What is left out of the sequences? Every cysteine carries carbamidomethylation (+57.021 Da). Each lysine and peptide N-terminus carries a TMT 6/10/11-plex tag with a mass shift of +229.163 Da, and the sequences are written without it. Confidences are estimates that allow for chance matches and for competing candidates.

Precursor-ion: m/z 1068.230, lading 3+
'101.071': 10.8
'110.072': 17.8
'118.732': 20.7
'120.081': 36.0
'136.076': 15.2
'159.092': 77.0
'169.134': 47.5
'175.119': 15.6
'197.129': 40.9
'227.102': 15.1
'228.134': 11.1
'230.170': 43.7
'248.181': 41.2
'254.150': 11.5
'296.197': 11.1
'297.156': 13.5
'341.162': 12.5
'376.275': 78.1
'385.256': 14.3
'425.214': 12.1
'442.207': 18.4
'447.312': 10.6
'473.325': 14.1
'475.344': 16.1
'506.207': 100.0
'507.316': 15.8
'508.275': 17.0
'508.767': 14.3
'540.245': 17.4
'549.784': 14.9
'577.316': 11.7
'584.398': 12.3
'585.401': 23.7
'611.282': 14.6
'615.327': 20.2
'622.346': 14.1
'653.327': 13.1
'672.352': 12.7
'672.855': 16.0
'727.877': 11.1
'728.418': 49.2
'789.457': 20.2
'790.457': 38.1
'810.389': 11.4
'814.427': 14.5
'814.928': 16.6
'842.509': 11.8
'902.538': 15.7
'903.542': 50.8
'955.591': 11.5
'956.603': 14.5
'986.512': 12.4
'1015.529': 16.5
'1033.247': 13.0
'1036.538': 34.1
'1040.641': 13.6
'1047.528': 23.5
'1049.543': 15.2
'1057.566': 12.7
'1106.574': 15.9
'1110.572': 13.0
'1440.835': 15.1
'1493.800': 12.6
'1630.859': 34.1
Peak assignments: 376.275 -> y1, 507.316 -> y2, 622.346 -> y3, 1049.543 -> y7, 615.327 -> b4, 1015.529 -> b8, 101.071 -> immonium Q, 230.170 -> cleaved tag
Proposed sequence: AQEGSDVVTQVVQGIGEVQDQALDMK (confidence 60%); anything else (confidence 40%)
Observed mass: 3201.668 Da

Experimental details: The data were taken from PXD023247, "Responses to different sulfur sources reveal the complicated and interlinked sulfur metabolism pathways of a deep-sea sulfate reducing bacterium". Taxonomy: Oceanidesulfovibrio marinus. Conditions of this sample: run type: fraction series; strain: CS1; material: cells. The peptides result from digestion with trypsin. Instrument: Q Exactive Plus, HCD.